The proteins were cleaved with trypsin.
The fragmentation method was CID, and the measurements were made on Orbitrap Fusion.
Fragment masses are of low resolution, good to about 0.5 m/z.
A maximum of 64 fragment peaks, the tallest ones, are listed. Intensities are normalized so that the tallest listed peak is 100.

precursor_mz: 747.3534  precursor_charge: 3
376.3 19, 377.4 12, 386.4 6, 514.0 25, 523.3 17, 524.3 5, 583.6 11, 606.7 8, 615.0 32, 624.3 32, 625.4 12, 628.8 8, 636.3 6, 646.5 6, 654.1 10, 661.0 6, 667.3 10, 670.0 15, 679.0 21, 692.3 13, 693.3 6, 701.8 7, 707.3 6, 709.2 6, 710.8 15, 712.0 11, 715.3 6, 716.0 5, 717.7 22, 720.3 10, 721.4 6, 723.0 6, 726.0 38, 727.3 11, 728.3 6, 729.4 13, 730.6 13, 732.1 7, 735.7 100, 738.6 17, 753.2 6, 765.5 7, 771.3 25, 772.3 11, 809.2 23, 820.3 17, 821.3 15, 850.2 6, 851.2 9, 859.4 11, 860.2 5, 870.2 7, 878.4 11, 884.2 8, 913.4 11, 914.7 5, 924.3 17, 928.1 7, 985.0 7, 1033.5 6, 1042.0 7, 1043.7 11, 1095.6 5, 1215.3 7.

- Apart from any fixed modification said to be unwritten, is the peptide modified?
  Yes, the peptide is modified: a TMT 6/10/11-plex tag on the N-terminus, carbamidomethylation on C3, oxidation on M13 and a TMT 6/10/11-plex tag on K14.

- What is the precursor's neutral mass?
  The expression (m/z − 1.00728) × 3 evaluates to 2239.038 Da.

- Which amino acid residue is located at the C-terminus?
  Lysine, symbol K.

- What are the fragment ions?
  376.3: y1 +K(+229.16) | 523.3: y2 +M(+15.99) | 624.3: y3 +T | 771.3: y4 +F | 386.4: y4 2+ | 636.3: b3 +(+229.16)-DMC(+57.02) | 870.2: b5 +SF | 615.0: b8 2+ +DNE | 679.0: b9 2+ +Q | 735.7: b10 2+ +L | 809.2: b11 2+ +F | 859.4: b12 2+ +T | 670.0: b9-H2O 2+ | 726.0: b10-H2O 2+ | 524.3: y2 isotope | 625.4: y3 isotope | 772.3: y4 isotope

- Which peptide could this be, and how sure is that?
  - (+229.16)-DMC(+57.02)SFDNEQLFTM(+15.99)K(+229.16) (prob. 99%)